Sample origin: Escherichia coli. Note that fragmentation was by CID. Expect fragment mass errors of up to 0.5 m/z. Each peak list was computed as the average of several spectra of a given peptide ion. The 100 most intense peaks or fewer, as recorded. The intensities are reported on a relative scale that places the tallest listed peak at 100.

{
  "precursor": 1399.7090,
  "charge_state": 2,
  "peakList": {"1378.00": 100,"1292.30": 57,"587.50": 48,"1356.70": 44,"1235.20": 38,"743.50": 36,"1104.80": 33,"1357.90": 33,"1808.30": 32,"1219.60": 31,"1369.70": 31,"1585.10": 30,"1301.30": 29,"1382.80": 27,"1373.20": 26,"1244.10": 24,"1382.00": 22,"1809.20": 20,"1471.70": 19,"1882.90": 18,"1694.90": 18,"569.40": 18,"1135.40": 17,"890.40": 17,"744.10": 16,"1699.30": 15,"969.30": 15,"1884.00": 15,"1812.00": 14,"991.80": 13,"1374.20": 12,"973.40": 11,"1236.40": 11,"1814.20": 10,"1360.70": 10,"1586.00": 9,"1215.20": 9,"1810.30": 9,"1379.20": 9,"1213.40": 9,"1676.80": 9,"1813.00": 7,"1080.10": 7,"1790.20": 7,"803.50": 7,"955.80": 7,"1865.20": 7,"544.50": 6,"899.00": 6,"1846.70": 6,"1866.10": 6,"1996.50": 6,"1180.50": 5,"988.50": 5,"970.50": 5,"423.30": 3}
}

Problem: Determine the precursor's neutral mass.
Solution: Evaluating 2 × (m/z − 1.00728) gives 2797.403 Da.

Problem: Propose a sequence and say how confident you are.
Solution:
- TPNQAQYIANILDHDITFGVGPAGTGK 99%

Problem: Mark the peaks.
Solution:
ion	m/z
y7+	587.50
y14+	1356.70
y9+	743.50
y12+	1104.80
y13+	1219.60
y16+	1585.10
y24++	1244.10
y15+	1471.70
y19+	1882.90
b15+	1694.90
y7-H2O+	569.40
b21++ or y22-H2O++	1135.40
y10+	890.40
y19+ iso1	1884.00
y18+	1812.00
y11+	991.80
y16+ iso1	1586.00
b15-H2O+	1676.80
y18+ iso1	1813.00
y21++	1080.10
b16-H2O+	1790.20
b7+	803.50
y19-H2O+	1865.20
b4-H2O+	423.30

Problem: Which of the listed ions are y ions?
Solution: y7, y9, y10, y11, y12, y13, y14, y15, y16, y18, y19, y21 and y24.

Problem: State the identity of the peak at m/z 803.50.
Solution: The signal at m/z 803.50 is annotated b7+: the first 7 residues (TPNQAQY), charge 1+.

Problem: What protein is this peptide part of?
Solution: PhoH-like protein (ybeZ, P0A9K3), residues 122 to 148.

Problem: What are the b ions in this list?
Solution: b7 and b15.